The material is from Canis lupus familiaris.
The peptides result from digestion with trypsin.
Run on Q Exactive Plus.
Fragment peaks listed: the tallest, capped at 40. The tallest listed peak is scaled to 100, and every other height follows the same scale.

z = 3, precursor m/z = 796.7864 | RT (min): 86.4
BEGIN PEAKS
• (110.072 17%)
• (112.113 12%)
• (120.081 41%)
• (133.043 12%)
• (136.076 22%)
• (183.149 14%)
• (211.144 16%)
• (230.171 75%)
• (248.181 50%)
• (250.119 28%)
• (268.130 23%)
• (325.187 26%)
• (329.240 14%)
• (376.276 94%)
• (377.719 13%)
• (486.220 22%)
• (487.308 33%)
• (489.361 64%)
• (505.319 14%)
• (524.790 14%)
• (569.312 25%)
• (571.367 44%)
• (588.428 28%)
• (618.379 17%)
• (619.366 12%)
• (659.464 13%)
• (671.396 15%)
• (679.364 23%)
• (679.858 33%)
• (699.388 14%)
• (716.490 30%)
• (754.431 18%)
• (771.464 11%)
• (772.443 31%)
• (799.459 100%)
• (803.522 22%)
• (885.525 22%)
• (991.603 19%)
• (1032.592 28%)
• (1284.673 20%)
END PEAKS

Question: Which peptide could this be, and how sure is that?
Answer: (tmt)-VLEPMPSTAEISTSGAVLK(tmt)
Match probability: 99%

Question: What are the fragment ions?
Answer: 376.276 (y1); 489.361 (y2); 588.428 (y3); 659.464 (y4); 716.490 (y5); 803.522 (y6); 991.603 (y8); 329.240 (b1); 571.367 (b3); 799.459 (b5); 1284.673 (b10); 771.464 (a5); 486.220 (internal PSTAE); 230.171 (intact tag)

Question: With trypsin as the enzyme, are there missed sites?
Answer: Count: 0.

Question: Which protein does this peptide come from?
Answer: Contactin-1 (CNTN1, A0A8I3Q752), residues 303 to 321 (other genes whose proteins hold it: 3).

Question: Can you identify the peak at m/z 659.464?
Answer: m/z: 659.464 | Ion: y4 | Description: the last 4 residues (AVLK), charge 1+